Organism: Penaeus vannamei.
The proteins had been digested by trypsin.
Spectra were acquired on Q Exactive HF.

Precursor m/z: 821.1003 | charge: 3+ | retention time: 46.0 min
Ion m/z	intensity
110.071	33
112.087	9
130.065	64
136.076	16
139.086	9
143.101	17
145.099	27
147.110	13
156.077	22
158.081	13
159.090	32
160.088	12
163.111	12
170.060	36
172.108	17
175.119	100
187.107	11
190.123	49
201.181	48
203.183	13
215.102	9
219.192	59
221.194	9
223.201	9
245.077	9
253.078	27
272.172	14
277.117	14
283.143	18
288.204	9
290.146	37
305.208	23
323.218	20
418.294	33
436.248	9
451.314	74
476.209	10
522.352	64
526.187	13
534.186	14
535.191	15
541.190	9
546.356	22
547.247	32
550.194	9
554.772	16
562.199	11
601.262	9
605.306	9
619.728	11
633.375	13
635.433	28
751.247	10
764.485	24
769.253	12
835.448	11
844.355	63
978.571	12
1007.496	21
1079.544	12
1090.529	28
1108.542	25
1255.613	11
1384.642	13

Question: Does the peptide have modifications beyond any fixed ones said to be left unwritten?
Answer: Yes, the peptide bears an iTRAQ 8-plex tag on the N-terminus and an iTRAQ 8-plex tag on K17.

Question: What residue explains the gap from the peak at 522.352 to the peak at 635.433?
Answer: The match is leucine or isoleucine (L/I): gap 113.081, residue mass 113.084.

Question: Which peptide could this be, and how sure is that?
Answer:
#1 [iTRAQ8plex]-LQSSDGDTFEVDVEIAK[iTRAQ8plex], probability 0.99

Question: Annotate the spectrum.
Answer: y1 451.314, y2 522.352, b1 418.294, b8-H2O 1090.529, y3 635.433, b8 1108.542, y4 764.485, b2 546.356, b7 1007.496, b10 1384.642, b3 633.375, y6 978.571, b9 1255.613, b5 835.448